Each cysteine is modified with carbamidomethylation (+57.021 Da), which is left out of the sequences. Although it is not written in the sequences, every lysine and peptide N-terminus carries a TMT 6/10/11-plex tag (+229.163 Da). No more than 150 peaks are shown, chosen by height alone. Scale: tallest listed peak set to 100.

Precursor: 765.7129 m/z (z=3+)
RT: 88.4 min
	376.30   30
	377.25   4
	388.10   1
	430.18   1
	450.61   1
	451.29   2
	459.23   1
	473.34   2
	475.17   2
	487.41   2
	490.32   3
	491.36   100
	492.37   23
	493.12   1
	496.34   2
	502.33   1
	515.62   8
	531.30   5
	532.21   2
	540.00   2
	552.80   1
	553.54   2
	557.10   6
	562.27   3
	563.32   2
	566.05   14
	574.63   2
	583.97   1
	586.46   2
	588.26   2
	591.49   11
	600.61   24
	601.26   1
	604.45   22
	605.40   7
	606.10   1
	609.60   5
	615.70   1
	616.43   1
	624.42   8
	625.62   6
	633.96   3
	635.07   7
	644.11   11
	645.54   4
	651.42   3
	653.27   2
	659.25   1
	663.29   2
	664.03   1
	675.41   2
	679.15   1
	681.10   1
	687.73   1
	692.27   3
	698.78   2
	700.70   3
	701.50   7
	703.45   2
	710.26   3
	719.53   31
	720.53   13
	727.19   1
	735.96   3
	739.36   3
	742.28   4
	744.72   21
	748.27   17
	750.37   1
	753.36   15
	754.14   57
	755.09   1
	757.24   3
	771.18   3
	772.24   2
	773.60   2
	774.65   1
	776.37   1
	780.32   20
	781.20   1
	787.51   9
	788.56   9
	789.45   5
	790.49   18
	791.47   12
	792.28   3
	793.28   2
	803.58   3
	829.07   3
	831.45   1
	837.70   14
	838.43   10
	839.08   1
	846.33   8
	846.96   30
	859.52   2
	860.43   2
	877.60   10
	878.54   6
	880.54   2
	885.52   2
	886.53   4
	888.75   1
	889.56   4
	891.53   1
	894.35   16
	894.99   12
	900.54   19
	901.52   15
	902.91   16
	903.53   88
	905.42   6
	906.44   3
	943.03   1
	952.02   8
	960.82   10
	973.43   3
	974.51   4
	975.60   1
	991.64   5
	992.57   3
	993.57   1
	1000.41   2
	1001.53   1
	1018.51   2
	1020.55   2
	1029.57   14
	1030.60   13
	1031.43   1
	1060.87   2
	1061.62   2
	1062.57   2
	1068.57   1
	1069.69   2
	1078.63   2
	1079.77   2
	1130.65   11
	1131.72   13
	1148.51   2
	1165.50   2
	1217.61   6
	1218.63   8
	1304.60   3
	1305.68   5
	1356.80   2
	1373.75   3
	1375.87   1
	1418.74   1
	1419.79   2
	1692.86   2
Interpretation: CYAYIETSSNSADIDK
Probability correct: 99%
Modified residues: only the fixed ones | Elemental formula: C93[13C]8H157N21[15N]2O35S | Theoretical neutral mass: 2294.1142 Da | Precursor mass error: +1.2 ppm | Explained intensity: 46% | Backbone bonds with an ion: 13 of 15 | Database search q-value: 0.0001 | Observed mass: 2294.117 Da | Order not fixed by the main ion series: C1-A3
What each peak is:
491.36 → y2
719.53 → y4
376.30 → y1
600.61 → b8-H2O(2+)
492.37 → y2 13C
604.45 → y3
900.54 → b5
790.49 → y5
902.91 → b14(2+)
753.36 → b11(2+)
837.70 → b13-H2O(2+)
1029.57 → b6
566.05 → b7(2+)
720.53 → y4 13C
791.47 → y5 13C
644.11 → b9-H2O(2+)
1130.65 → b7
877.60 → y6
960.82 → b15(2+)
787.51 → b4
846.33 → b13(2+)
624.42 → b3
605.40 → y3 13C
878.54 → y6 13C
1217.61 → b8
991.64 → y7
377.25 → y1 13C
974.51 → y7-NH3
992.57 → y7 13C
633.96 → y10(2+)
1304.60 → b9
859.52 → y6-H2O
1078.63 → y8
540.00 → y8(2+)
473.34 → y2-H2O
860.43 → y6-H2O 13C
975.60 → y7-NH3 13C

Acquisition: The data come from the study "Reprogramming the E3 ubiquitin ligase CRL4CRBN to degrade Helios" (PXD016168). Organism(s): Homo sapiens. Sample conditions: run type: fraction series; strain: Jurkat; material: cells; health: T-cell acute lymphoblastic leukemia cell line; time: 4 hours; tmt channels: vehicle (DMSO) x3, ALV1 1 µM, ALV2 1 µM; fraction: 17. The protease used was trypsin. Note that the data were acquired on Orbitrap Fusion Lumos with CID fragmentation. MS2 resolution: low (0.5 m/z tolerance).